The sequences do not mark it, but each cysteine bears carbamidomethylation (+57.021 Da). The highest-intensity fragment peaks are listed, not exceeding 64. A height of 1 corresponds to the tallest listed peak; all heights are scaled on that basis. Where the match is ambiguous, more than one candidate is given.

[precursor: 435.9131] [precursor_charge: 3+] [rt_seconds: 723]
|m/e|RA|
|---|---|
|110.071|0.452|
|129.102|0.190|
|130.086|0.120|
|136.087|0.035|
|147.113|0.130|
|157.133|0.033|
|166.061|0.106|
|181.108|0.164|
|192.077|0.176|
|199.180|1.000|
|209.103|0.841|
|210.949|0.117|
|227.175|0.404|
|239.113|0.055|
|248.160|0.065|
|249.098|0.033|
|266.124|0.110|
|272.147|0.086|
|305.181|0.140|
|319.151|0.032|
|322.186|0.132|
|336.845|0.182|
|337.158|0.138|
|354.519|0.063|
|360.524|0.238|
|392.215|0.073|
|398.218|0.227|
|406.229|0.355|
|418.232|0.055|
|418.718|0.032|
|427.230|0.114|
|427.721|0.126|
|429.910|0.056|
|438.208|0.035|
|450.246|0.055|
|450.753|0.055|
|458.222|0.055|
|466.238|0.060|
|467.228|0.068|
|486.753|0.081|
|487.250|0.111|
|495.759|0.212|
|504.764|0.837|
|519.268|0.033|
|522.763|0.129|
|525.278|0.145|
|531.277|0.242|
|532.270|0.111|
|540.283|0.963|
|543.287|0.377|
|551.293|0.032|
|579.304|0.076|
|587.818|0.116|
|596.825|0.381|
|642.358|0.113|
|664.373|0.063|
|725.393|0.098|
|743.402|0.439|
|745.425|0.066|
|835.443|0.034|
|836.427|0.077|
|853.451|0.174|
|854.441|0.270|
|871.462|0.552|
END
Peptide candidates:
- LLAHQTVHTGTK: 0.99
Modifications: none; Chemical formula: C57H96N18O17; Precursor error: -2.0 ppm; Cleavages seen: 11 of 11; Protein: Zinc finger protein 707 (ZNF707, Q96C28); Neutral mass: 1304.717 Da; Order not fixed by the main ion series: none
Assignments: y1 = 147.11 | y2 = 248.16 | y3 = 305.18 | y4 = 406.23 | y5 = 543.29 | y5++ = 272.15 | y6 = 642.36 | y7 = 743.40 | y8 = 871.46 | y9++ = 504.76 | y9+++ = 336.85 | y10++ = 540.28 | y10+++ = 360.52 | y11++ = 596.83 | y11+++ = 398.22 | b2 = 227.18 | b6 = 664.37 | b8++ = 450.75 | y1-H2O = 129.10 | y1-NH3 = 130.09 | y5-H2O = 525.28 | y7-H2O = 725.39 | y8-H2O = 853.45 | y8-NH3 = 854.44 | y8-H2O++ = 427.23 | y8-NH3++ = 427.72 | y9-H2O++ = 495.76 | y10-H2O++ = 531.28 | y11-H2O++ = 587.82 | a2 = 199.18 | precursor-H2O+++ = 429.91 | int. AH-CO = 181.11 | int. AH = 209.10 | int. HT = 239.11 | int. HQ = 266.12 | int. LAH = 322.19 | int. AHQT = 438.21 | int. LAHQ = 450.25 | int. HQTV = 466.24 | imm. H = 110.07

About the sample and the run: The specimen is from Homo sapiens. Protease used: trypsin. Fragmentation technique: HCD.